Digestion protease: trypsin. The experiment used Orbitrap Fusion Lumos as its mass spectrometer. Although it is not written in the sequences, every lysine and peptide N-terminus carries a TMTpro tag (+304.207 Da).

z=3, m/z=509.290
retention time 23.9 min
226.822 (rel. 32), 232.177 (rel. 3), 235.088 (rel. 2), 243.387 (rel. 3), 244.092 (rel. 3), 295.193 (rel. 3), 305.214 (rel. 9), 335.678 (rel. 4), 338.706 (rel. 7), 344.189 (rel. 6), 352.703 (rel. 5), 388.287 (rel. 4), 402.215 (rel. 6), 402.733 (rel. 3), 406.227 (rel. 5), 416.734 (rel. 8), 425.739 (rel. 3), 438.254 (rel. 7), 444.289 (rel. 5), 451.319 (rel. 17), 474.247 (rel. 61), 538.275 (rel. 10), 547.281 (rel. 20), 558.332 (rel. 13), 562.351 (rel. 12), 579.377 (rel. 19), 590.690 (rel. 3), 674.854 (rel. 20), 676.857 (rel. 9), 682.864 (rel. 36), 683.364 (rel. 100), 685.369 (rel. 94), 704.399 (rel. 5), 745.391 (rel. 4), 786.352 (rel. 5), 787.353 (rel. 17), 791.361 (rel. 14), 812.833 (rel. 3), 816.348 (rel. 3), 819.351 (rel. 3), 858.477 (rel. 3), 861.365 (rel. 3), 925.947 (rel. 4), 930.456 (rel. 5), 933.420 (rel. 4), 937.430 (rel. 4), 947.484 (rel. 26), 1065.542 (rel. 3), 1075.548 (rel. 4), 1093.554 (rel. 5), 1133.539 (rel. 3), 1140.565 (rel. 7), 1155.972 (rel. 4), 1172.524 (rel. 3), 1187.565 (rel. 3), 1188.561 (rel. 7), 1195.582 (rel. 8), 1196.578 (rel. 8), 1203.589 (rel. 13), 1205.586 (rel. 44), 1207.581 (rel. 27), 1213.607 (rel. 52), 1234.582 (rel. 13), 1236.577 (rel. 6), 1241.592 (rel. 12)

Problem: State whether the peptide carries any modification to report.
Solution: Modifications to report: none.

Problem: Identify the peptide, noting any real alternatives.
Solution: RNEQDQK (0.98)

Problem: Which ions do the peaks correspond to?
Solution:
305.21: whole tag
344.19: b3-NH3++
352.70: b3++
402.73: y4-H2O++
416.73: b4++
451.32: y1
474.25: b5++
538.28: b6++
558.33: b2-NH3
562.35: y2-NH3
579.38: y2
704.40: b3
930.46: b5-NH3
947.48: b5
1065.54: y6
1075.55: b6

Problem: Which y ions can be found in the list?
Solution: y1, y2 and y6.

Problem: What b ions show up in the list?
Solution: b3, b4, b5 and b6.

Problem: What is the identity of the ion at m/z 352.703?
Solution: The ion b3++ gives the peak at m/z 352.703; it corresponds to the first 3 residues (RNE), charge 2+.

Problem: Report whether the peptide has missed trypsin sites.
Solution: It contains 1, located after R1.